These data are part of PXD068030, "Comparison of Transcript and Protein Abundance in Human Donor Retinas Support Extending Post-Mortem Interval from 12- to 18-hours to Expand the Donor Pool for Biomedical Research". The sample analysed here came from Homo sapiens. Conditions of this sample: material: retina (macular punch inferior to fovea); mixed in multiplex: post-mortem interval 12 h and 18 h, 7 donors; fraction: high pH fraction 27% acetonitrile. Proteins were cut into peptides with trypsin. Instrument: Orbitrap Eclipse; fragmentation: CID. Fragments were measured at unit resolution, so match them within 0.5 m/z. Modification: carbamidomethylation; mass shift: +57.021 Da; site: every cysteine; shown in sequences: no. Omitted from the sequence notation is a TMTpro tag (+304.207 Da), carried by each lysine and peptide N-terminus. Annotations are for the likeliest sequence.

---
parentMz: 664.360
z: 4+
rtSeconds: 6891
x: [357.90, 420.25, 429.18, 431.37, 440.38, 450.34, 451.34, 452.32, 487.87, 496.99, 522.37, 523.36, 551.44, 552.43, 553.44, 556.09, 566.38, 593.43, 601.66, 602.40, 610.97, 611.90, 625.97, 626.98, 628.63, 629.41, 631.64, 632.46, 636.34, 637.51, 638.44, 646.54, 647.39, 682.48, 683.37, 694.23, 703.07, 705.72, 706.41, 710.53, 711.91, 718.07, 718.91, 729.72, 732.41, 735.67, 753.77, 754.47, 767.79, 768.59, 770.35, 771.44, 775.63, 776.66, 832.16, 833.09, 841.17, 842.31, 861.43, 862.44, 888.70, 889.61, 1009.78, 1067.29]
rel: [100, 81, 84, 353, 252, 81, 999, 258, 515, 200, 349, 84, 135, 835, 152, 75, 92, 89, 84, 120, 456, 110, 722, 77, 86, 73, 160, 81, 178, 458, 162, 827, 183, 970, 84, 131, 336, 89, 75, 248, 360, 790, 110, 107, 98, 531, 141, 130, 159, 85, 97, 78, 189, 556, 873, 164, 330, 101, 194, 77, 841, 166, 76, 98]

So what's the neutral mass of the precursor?
2653.411 Da, from (m/z − 1.00728) × 4.

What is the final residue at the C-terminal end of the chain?
Lysine, symbol K.

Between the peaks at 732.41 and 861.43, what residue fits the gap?
The observed gap, 129.02, agrees with the residue mass of glutamate (E), 129.04.

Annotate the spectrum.
420.25: b_1 | 440.38: y_5(2+) | 451.34: y_1 | 452.32: y_1 isotope | 496.99: y_6(2+) | 522.37: y_2 | 523.36: y_2 isotope | 610.97: y_8(2+) | 637.51: y_3 | 638.44: y_3 isotope | 646.54: y_9(2+) | 682.48: b_9(2+) | 703.07: y_10(2+) | 718.07: b_10(2+) | 732.41: b_4 | 775.63: b_11(2+) | 776.66: y_11(2+) | 832.16: b_12(2+) | 841.17: y_12(2+) | 861.43: b_5 | 888.70: b_13(2+) | 1009.78: b_15(2+) | 1067.29: b_16(2+)

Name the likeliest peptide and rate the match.
  DPSQELEFIADILNQDAK | secure, 99%

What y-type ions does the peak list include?
y1, y2, y3, y5, y6, y8, y9, y10, y11 and y12.

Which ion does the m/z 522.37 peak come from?
The ion observed at m/z 522.37 is y_2. It represents the last 2 residues (AK), charge 1+.

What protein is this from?
Protein farnesyltransferase/geranylgeranyltransferase type-1 subunit alpha (FNTA, P49354), residues 181 to 198.

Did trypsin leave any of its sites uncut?
Zero.